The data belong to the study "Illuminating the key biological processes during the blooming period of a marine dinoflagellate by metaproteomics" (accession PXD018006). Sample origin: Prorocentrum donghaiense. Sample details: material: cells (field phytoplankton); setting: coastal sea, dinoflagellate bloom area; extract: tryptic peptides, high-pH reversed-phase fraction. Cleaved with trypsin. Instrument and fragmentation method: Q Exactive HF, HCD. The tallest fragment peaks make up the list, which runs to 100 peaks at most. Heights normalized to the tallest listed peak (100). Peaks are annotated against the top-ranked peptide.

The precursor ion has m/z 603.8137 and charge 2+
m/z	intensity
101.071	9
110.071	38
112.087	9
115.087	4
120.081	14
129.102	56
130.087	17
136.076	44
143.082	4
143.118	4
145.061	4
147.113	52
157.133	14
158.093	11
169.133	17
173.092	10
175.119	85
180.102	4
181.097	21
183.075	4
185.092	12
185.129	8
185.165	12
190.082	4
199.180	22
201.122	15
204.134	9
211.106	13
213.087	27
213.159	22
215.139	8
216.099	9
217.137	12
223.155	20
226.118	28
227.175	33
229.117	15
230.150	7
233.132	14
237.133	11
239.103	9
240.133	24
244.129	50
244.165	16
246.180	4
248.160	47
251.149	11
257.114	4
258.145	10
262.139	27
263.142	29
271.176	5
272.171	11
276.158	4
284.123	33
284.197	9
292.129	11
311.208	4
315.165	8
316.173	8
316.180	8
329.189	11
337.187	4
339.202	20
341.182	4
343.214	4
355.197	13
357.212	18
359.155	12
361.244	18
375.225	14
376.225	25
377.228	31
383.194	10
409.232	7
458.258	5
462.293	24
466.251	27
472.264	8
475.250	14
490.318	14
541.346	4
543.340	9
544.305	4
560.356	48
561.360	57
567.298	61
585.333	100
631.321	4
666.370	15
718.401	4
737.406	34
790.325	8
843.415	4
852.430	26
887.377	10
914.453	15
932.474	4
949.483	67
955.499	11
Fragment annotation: y1 = 175.12, y3 = 409.23, y4 = 466.25, y5 = 567.30, y6 = 666.37, y7 = 737.41, y8 = 852.43, y9 = 949.48, y9++ = 475.25, b2 = 145.06, b3 = 258.15, b4 = 355.20, y1-NH3 = 158.09, b3-H2O = 240.13, b4-H2O = 337.19, a3 = 230.15, int PDA = 284.12, int PDAV = 383.19, immonium H = 110.07, immonium R-NH3 = 112.09
Match: GSLPDAVTGPHR
ID confidence: 99%
Modified residues: none | Formula: C51H83N17O17 | Precursor mass error: -2.0 ppm | Share of listed intensity explained: 27% | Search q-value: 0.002 | Protein match: Anaphase-promoting complex subunit 1 (PCOR1329_LOCUS48805, A0ABN9UK61) | Precursor neutral mass: 1205.613 Da | Order not shown by the fragments: G1-S2, P10-H11